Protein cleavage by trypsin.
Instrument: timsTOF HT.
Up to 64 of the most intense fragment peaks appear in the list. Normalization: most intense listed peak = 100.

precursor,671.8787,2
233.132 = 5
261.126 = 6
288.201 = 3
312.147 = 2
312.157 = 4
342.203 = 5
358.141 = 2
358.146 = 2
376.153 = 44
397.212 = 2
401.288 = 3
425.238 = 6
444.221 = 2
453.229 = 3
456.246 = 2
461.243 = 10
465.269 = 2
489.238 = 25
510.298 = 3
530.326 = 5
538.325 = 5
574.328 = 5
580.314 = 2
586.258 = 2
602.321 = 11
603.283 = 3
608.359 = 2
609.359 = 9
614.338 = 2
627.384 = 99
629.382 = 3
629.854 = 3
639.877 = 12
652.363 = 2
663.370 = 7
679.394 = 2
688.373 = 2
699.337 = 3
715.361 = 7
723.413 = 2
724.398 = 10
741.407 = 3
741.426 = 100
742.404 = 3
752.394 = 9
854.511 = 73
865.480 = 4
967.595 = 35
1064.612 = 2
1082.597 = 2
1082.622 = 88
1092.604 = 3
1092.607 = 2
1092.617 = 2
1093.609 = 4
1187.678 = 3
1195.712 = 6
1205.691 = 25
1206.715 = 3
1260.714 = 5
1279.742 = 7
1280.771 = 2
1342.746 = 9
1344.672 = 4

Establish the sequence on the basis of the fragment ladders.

The precursor sits at m/z 671.8787 with charge 2+, so the neutral mass is 1341.743 Da.

Starting from water plus a proton (19.018), the y series reads from the C-terminus:
y2 288.201: +269.183 = a gap (could be L/I + R, in either order)
y3 401.288: +113.087 = L/I
y4 530.326: +129.038 = E
y5 627.384: +97.058 = P
y6 741.426: +114.042 = N
y7 854.511: +113.085 = L/I
y8 967.595: +113.084 = L/I
y9 1082.622: +115.027 = D
y10 1195.712: +113.090 = L/I
Delta mass, final y ion to intact peptide (MH+): 147.04 = M(+15.99)

b series, read from the N-terminus, starting from a proton (1.007):
b2 261.126: +260.119 = a gap (could be L/I + M(+15.99), or P + Y, in either order)
b3 376.153: +115.027 = D
b4 489.238: +113.085 = L/I
b5 602.321: +113.083 = L/I

Reading, N- to C-terminus: M(ox)LDLLNPEL[269.183] (unresolved stretches are given as masses). L stands for leucine or isoleucine, which have the same mass.

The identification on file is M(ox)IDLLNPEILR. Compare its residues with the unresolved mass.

269.183 Da is LR, whose residues add up to 269.185.
Its calculated mass is 1341.733 Da, and the precursor gives 1341.743.

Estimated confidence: almost certain, 99%
Marked peaks: {"y6": 741.426, "y5": 627.384, "y9": 1082.622, "y7": 854.511, "b3": 376.153, "y8": 967.595, "b4": 489.238, "p-CH4SO++": 639.877, "b5": 602.321, "a4": 461.243, "y6-NH3": 724.398, "p": 1342.746, "p-NH3++": 663.370, "b2": 261.126, "y10": 1195.712, "b4-CH4SO": 425.238, "y4": 530.326, "a5": 574.328, "a2": 233.132, "b5-CH4SO": 538.325, "int. IDL": 342.203, "b3-CH4SO": 312.157, "b6-NH3": 699.337, "y3": 401.288, "y2": 288.201, "int. DLLN": 456.246, "y6-H2O": 723.413, "y9-H2O": 1064.612, "b6-CH4SO": 652.363, "b3-H2O": 358.141}